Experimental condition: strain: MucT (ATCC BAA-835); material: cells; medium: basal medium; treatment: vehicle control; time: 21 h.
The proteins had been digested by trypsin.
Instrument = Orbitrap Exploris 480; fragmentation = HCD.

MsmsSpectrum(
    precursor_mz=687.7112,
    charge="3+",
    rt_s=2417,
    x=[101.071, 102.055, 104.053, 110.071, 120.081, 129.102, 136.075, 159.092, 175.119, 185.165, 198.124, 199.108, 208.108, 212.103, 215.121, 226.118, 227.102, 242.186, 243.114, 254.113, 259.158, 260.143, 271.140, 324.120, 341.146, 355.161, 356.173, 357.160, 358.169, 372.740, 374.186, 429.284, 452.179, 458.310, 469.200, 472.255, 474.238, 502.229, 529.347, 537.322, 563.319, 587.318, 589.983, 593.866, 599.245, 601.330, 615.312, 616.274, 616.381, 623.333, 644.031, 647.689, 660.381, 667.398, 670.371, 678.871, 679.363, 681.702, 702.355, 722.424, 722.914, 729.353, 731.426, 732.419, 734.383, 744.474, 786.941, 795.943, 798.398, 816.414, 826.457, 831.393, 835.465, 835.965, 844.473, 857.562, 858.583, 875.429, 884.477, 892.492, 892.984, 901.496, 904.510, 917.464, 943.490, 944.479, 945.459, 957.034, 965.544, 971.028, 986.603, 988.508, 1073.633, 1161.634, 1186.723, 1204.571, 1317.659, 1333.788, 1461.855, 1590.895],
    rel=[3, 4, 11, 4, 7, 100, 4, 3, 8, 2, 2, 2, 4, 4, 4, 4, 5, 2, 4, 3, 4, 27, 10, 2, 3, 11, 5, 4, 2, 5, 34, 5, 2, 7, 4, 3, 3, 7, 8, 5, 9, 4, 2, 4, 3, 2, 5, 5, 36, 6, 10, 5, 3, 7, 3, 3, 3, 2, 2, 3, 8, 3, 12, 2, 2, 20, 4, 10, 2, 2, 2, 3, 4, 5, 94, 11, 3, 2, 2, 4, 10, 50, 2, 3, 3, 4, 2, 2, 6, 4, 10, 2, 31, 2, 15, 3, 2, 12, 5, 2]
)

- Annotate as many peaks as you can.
  - 101.07: immonium Q
- 102.06: immonium E
- 104.05: immonium M
- 120.08: immonium F
- 175.12: y_1
- 199.11: internal-PE-CO
- 212.10: internal-NP
- 227.10: internal-PE
- 242.19: internal-LK
- 243.11: b_2-NH3
- 260.14: b_2
- 341.15: internal-NPE
- 355.16: internal-PEQ
- 356.17: b_3-H2O
- 357.16: b_3-NH3
- 372.74: y_7^2
- 374.19: b_3
- 429.28: y_8^2
- 458.31: y_4
- 502.23: internal-PEQF
- 529.35: y_5
- 537.32: y_10^2
- 563.32: y_15^3
- 593.87: y_11^2
- 601.33: y_16^3
- 615.31: internal-PEQFL
- 616.38: y_6
- 644.03: y_17^3
- 667.40: y_12^2
- 681.70: p-H2O^3
- 722.42: y_13-H2O^2
- 722.91: y_13-NH3^2
- 731.43: y_13^2
- 744.47: y_7
- 786.94: y_14-H2O^2
- 795.94: y_14^2
- 835.47: y_15-H2O^2
- 835.97: y_15-NH3^2
- 844.47: y_15^2
- 857.56: y_8
- 892.49: y_16-H2O^2
- 892.98: y_16-NH3^2
- 901.50: y_16^2
- 957.03: y_17-NH3^2
- 965.54: y_17^2
- 986.60: y_9
- 1073.63: y_10
- 1186.72: y_11
- 1204.57: b_10
- 1317.66: b_11
- 1333.79: y_12
- 1461.86: y_13
- 1590.90: y_14

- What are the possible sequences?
  MKNPEQFLSELKSAGLLR, confident